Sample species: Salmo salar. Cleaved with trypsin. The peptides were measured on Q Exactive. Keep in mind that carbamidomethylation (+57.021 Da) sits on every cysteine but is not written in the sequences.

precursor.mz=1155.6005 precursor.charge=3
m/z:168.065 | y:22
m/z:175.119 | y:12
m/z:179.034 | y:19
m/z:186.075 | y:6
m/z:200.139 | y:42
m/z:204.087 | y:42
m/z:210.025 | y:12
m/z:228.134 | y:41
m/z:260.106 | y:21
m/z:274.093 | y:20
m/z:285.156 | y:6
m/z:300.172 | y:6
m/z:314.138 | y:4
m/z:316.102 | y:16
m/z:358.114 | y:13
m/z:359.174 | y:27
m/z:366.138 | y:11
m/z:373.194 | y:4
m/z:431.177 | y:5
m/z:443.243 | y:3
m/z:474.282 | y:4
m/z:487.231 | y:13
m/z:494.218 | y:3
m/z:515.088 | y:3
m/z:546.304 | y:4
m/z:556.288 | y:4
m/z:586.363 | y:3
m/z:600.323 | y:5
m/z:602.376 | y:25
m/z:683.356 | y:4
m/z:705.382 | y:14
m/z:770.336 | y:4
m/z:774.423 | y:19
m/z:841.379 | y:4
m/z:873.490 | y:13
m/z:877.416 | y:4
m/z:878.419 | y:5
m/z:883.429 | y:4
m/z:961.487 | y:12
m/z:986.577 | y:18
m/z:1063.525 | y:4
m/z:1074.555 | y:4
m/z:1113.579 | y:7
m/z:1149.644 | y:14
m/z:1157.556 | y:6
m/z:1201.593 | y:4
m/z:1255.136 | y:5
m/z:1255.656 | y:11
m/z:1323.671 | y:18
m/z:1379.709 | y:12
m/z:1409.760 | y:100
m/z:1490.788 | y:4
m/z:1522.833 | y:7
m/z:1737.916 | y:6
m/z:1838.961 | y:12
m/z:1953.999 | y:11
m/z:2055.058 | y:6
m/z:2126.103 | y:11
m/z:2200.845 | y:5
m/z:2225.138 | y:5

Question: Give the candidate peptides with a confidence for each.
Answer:
1. NLMQIDAGLGQVVATDTSQIPYYLVGDKWIR [confident]

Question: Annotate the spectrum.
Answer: y1 = 175.119, a2 = 200.139, b2 = 228.134, MQ internal = 260.106, GQV internal = 285.156, WI internal = 300.172, b3 = 359.174, y3 = 474.282, b4 = 487.231, b5 = 600.323, y4 = 602.376, y11^2+ = 705.382, y6 = 774.423, y7 = 873.490, y8 = 986.577, y9 = 1149.644, y22^2+ = 1255.136, y11 = 1409.760, y12 = 1522.833, y14 = 1737.916, y15 = 1838.961, y16 = 1953.999, y17 = 2055.058, y18 = 2126.103, y19 = 2225.138

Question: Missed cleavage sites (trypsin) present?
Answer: Yes, 1: after K28.

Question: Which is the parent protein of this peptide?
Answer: Fish-egg lectin (LOC106593762, A0A1S3QLI1), residues 46 to 76; the same sequence is also encoded elsewhere (other genes: 6).

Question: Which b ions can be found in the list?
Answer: b2, b3, b4 and b5.